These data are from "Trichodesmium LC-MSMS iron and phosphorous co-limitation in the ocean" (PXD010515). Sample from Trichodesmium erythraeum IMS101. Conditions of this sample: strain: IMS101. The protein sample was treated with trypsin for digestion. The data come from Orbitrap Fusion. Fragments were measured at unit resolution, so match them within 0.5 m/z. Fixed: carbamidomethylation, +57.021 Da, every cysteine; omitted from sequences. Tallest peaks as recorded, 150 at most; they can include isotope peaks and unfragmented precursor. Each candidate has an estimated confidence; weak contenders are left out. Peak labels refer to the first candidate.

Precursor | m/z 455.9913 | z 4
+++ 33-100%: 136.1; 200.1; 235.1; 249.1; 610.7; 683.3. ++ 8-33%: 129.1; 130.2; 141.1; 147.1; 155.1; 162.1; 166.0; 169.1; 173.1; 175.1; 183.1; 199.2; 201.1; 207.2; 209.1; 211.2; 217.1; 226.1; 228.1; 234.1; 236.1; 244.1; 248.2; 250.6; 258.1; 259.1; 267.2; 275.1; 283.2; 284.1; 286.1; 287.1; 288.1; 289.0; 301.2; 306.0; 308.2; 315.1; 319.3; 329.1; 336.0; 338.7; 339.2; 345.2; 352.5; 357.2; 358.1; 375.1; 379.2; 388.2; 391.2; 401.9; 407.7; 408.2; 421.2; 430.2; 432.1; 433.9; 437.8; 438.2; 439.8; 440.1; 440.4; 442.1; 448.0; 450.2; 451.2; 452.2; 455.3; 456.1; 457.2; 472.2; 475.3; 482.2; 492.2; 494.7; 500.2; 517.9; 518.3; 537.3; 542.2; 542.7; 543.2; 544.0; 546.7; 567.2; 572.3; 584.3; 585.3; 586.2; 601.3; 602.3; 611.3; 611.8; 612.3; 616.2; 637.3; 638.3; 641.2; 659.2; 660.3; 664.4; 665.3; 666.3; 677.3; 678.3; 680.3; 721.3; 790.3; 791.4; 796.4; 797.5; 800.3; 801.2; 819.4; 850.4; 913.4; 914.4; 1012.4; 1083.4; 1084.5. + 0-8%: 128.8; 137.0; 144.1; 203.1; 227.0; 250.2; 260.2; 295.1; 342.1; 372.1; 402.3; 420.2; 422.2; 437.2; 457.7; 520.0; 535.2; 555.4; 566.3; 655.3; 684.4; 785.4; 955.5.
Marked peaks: 147.1 = y1 +K; 234.1 = y2 +S; 500.2 = y4 +HE; 637.3 = y5 +H; 800.3 = y6 +Y; 913.4 = y7 +L; 1012.4 = y8 +V; 1083.4 = y9 +A; 542.2 = y9++; 610.7 = y10++ +H; 228.1 = b2 +NI; 391.2 = b3 +Y; 601.3 = b5 +LP; 129.1 = y1-H2O; 785.4 = b13-H2O++; 200.1 = a2; 136.1 = imm. Y; 638.3 = y5 isotope; 801.2 = y6 isotope; 914.4 = y7 isotope
Suggested sequence: NIYLPHAVLYHHESK (secure)
Modified residues: none
Molecular formula: C85H125N23O22
Calculated mass: 1819.9370 Da
Precursor mass error: -0.5 ppm
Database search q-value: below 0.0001
Protein's organism: Trichodesmium erythraeum
Observed mass: 1819.936 Da